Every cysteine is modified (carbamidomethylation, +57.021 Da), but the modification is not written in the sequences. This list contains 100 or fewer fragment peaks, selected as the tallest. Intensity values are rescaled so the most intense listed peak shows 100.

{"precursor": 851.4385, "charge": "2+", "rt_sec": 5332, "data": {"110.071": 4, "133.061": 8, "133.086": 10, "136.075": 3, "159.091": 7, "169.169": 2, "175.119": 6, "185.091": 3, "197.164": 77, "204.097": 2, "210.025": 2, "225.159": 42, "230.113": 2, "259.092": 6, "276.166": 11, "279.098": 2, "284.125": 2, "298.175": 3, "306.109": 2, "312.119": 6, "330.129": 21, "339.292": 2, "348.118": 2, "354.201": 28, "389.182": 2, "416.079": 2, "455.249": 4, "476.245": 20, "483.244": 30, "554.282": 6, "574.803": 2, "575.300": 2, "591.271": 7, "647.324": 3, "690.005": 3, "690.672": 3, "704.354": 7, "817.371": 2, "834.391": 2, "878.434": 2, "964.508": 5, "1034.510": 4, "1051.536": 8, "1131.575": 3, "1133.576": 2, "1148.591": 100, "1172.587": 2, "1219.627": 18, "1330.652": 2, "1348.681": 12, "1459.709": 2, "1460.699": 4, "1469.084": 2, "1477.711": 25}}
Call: (+26)-VVEEAPSIFLDAETR
ID confidence: moderate
Observed mass: 1700.862 Da
Interpreted peaks: 175.119 y1, 185.091 int PS, 197.164 a2, 225.159 b2, 259.092 int EE, 276.166 y2, 298.175 int PSI, 312.119 int EEA-H2O, 330.129 int EEA, 354.201 b3, 455.249 a4, 476.245 y4, 483.244 b4, 554.282 b5, 574.803 y10^2+, 575.300 y10^2+ 13C, 591.271 y5, 704.354 y6, 834.391 y7-NH3, 964.508 y8, 1034.510 y9-NH3, 1051.536 y9, 1131.575 y10-NH3, 1148.591 y10, 1219.627 y11, 1330.652 y12-H2O, 1348.681 y12, 1459.709 y13-H2O, 1477.711 y13

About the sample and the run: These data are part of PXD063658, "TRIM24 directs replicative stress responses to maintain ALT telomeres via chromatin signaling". The origin of the sample is Homo sapiens. Sample details: material: cells; extract: streptavidin pull-down of biotinylated proteins. The enzyme used for digestion was trypsin. Peptides were fragmented with HCD and the spectra were recorded on Orbitrap Fusion Lumos.